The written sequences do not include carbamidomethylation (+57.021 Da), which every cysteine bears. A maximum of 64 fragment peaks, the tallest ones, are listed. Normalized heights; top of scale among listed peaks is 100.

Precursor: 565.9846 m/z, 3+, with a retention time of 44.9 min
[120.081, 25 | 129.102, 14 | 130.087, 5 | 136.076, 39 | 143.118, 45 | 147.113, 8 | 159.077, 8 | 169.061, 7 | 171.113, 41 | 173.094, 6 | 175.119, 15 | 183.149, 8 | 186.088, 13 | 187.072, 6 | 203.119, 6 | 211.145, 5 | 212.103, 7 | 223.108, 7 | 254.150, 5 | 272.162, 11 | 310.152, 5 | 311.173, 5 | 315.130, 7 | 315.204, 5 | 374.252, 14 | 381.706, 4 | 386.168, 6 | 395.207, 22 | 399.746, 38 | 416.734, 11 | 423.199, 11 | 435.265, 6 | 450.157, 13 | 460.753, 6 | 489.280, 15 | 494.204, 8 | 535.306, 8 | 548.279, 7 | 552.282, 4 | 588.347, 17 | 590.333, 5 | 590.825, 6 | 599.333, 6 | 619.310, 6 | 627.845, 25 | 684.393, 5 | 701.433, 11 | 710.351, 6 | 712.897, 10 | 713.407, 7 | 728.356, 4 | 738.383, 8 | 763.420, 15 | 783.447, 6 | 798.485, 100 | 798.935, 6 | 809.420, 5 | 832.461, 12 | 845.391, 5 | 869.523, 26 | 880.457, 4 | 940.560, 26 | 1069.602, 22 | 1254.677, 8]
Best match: VATGLGQEAAPLVDKAR
Match probability: 0.99
Modified residues: none
Monoisotopic mass: 1694.9315 Da
Error: +0.3 ppm
Bond coverage: 15 of 16
Source protein: Apolipoprotein A-II (apoa2, A0A8C4DAE6)
Protein positions: 90-106
Organism: Dicentrarchus labrax
Explained peaks:
| m/z | ion |
|---|---|
| 143.118 | a2+ |
| 159.077 | int(TG) |
| 171.113 | b2+ |
| 173.094 | int(AT) |
| 175.119 | y1+ |
| 183.149 | int(PL-CO) |
| 186.088 | int(GQ) |
| 211.145 | int(PL) |
| 254.150 | b3-H2O+ |
| 272.162 | b3+ |
| 311.173 | b4-H2O+ |
| 315.130 | int(GQE) |
| 374.252 | y3+ |
| 386.168 | int(GQEA) |
| 399.746 | y7++ |
| 435.265 | y8++ |
| 489.280 | y4+ |
| 535.306 | y10++ |
| 588.347 | y5+ |
| 590.333 | y11-H2O++ |
| 590.825 | y11-NH3++ |
| 599.333 | y11++ |
| 627.845 | y12++ |
| 684.393 | y13++ |
| 701.433 | y6+ |
| 712.897 | y14++ |
| 738.383 | b8-H2O+ |
| 763.420 | y15++ |
| 798.485 | y7+ |
| 798.935 | y16++ |
| 809.420 | b9-H2O+ |
| 869.523 | y8+ |
| 880.457 | b10-H2O+ |
| 940.560 | y9+ |
| 1069.602 | y10+ |
| 1254.677 | y12+ |

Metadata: The sample derives from Dicentrarchus labrax. Sample conditions: material: blood serum. enzyme=trypsin. Measurements were performed with Orbitrap Exploris 480 as the instrument.